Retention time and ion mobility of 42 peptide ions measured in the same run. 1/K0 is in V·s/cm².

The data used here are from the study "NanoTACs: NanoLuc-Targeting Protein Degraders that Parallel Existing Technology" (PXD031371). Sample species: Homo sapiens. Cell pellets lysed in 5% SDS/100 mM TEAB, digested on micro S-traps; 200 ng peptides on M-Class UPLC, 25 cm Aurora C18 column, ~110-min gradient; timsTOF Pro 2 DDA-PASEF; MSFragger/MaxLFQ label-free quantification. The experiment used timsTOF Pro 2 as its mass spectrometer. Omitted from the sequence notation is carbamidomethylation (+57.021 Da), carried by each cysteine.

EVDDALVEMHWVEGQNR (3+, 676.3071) RT 87.8 min; 1/K0 = 0.883
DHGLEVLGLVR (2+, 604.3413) RT 81.5 min; 1/K0 = 0.880
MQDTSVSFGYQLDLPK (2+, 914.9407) RT 92.7 min; 1/K0 = 1.092
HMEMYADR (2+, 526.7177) RT 33.5 min; 1/K0 = 0.832
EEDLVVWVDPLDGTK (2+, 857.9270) RT 103.4 min; 1/K0 = 1.046
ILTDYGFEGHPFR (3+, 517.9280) RT 76.3 min; 1/K0 = 0.816
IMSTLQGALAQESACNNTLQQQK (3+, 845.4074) RT 80.5 min; 1/K0 = 0.979
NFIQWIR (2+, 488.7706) RT 86.3 min; 1/K0 = 0.812
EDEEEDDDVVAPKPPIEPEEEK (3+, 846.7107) RT 67.5 min; 1/K0 = 0.936
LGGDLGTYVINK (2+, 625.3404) RT 71.1 min; 1/K0 = 0.901
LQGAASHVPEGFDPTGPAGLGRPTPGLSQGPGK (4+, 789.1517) RT 76.4 min; 1/K0 = 0.966
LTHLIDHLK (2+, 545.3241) RT 44.3 min; 1/K0 = 0.869
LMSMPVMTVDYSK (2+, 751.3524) RT 87.7 min; 1/K0 = 0.979
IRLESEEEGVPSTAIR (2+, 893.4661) RT 61.9 min; 1/K0 = 1.071
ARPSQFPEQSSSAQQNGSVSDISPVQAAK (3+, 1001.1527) RT 61.8 min; 1/K0 = 1.027
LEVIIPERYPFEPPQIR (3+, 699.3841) RT 97.4 min; 1/K0 = 0.862
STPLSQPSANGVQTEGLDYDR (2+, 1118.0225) RT 70.5 min; 1/K0 = 1.161
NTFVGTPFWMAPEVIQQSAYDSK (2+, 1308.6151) RT 108.7 min; 1/K0 = 1.285
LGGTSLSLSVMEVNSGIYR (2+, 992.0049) RT 96.5 min; 1/K0 = 1.143
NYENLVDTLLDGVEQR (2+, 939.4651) RT 109.0 min; 1/K0 = 1.070
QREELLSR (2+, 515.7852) RT 32.7 min; 1/K0 = 0.827
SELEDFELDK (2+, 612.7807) RT 73.0 min; 1/K0 = 0.880
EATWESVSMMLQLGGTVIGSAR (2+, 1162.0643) RT 113.8 min; 1/K0 = 1.212
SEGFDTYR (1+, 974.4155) RT 42.5 min; 1/K0 = 1.355
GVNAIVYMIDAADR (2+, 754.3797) RT 100.6 min; 1/K0 = 0.993
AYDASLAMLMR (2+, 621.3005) RT 88.6 min; 1/K0 = 0.905
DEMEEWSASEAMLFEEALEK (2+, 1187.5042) RT 114.2 min; 1/K0 = 1.223
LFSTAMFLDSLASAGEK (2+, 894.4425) RT 107.8 min; 1/K0 = 1.079
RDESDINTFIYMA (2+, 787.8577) RT 94.3 min; 1/K0 = 0.994
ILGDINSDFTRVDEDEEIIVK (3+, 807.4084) RT 95.7 min; 1/K0 = 0.948
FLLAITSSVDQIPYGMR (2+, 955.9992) RT 104.7 min; 1/K0 = 1.117
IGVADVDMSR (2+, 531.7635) RT 58.7 min; 1/K0 = 0.832
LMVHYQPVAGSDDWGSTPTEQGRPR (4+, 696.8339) RT 68.4 min; 1/K0 = 0.907
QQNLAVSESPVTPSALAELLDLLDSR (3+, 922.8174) RT 118.5 min; 1/K0 = 1.017
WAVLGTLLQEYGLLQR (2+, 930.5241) RT 114.3 min; 1/K0 = 1.134
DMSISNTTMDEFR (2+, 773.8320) RT 81.4 min; 1/K0 = 0.988
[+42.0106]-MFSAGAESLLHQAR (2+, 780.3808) RT 94.2 min; 1/K0 = 1.075
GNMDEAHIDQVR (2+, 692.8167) RT 42.7 min; 1/K0 = 0.955
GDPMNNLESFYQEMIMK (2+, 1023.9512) RT 111.2 min; 1/K0 = 1.151
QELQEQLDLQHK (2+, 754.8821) RT 51.2 min; 1/K0 = 0.986
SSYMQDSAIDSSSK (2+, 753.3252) RT 46.9 min; 1/K0 = 0.964
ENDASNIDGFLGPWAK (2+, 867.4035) RT 98.1 min; 1/K0 = 1.043